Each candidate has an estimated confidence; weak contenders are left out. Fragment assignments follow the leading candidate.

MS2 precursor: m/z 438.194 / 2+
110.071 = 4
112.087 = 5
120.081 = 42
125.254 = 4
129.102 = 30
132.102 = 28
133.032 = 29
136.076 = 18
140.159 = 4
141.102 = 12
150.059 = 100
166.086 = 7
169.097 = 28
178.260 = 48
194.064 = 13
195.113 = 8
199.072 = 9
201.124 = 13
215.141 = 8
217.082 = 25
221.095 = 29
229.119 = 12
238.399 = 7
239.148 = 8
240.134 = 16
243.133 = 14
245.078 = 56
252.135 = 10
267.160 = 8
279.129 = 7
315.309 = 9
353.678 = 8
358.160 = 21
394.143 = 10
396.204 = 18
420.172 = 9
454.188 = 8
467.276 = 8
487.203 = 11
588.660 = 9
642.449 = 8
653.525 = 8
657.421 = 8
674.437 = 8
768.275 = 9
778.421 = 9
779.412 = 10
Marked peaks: 150.06 -> y1 | 245.08 -> b2 | 221.10 -> y2 | 217.08 -> a2 | 358.16 -> b3 | 240.13 -> int PAA | 487.20 -> b4
Best candidate: DEIEPAAM (prob. 98%)
Modifications: none | Elemental formula: C36H58N8O15S | Calculated monoisotopic mass: 874.3742 Da | Share of listed intensity explained: 33% | Bonds covered: 5 of 7 | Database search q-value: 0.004 | Species: Homo sapiens

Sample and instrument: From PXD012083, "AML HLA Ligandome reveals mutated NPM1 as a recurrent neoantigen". organism=Homo sapiens. Recorded for this sample: clinical group: acute myeloid leukemia; extract: HLA-bound peptides (immunoprecipitation). The peptides under study were measured in the absence of a protease digestion step. Peptide fragmentation: HCD.